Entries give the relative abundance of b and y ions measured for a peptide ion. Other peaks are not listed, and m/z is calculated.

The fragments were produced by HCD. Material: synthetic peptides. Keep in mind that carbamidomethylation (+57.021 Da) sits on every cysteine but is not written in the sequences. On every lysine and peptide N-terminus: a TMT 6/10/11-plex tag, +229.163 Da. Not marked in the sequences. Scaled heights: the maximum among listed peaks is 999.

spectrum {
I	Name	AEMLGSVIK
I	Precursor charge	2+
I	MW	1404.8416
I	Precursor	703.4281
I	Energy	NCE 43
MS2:
(301.207 350) = b1
(376.276 929) = y1
(430.250 999) = b2
(489.360 480) = y2
(561.290 480) = b3
(588.428 90) = y3
(674.374 290) = b4
(731.396 240) = b5
(818.428 410) = b6
(845.566 90) = y6
(917.496 190) = b7
(976.606 110) = y7
(1030.580 140) = b8
}

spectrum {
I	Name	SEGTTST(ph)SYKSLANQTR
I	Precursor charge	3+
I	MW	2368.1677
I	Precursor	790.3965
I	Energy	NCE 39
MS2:
(175.119 999) = y1
(276.167 210) = y2
(317.202 609) = b1
(404.225 150) = y3
(446.245 699) = b2
(503.266 340) = b3
(518.268 270) = y4
(573.843 230) = y8²⁺
(589.305 380) = y5
(604.314 490) = b4
(655.375 190) = y9²⁺
(698.891 559) = y10²⁺
(702.389 230) = y6
(705.362 490) = b5
(789.421 509) = y7
(792.394 130) = b6
(926.461 90) = b13²⁺
(962.472 100) = y15²⁺
(1146.679 120) = y8
(1396.775 80) = y10
}

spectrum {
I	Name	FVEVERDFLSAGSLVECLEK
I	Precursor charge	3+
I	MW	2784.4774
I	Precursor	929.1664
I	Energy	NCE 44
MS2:
(376.276 919) = y1
(377.239 719) = b1
(476.307 400) = b2
(495.285 70) = b6²⁺
(505.318 519) = y2
(552.798 250) = b7²⁺
(605.350 999) = b3
(618.402 270) = y3
(626.332 110) = b8²⁺
(682.874 70) = b9²⁺
(704.418 470) = b4
(726.390 80) = b10²⁺
(761.909 40) = b11²⁺
(778.433 300) = y4
(790.420 150) = b12²⁺
(833.461 350) = b5
(833.936 240) = b13²⁺
(890.478 130) = b14²⁺
(907.476 260) = y5
(940.012 60) = b15²⁺
(989.562 40) = b6
(1004.533 40) = b16²⁺
(1006.544 120) = y6
(1104.589 110) = b7
(1206.660 50) = y8
(1251.657 40) = b8
(1263.682 40) = y9
(1334.719 30) = y10
(1421.751 50) = y11
(1666.864 40) = b13
(1779.948 30) = b14
}

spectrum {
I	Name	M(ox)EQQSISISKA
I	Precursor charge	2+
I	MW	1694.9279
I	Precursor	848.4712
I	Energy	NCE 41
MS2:
(377.206 120) = b1
(447.313 380) = y2
(506.248 60) = b2
(534.345 869) = y3
(634.307 60) = b3
(647.429 350) = y4
(734.461 999) = y5
(762.365 80) = b4
(847.545 310) = y6
(849.397 70) = b5
(934.577 500) = y7
(962.481 70) = b6
(1049.513 50) = b7
(1062.636 230) = y8
(1190.694 120) = y9
(1319.737 150) = y10
}

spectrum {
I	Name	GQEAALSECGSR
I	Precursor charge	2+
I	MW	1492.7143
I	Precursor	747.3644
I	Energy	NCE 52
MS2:
(175.119 559) = y1
(262.151 80) = y2
(287.192 470) = b1
(319.172 110) = y3
(415.250 470) = b2
(479.203 270) = y4
(544.293 999) = b3
(608.246 40) = y5
(615.330 819) = b4
(686.367 529) = b5
(695.278 60) = y6
(799.451 100) = b6
(808.362 20) = y7
(879.399 20) = y8
(886.483 30) = b7
(950.436 50) = y9
}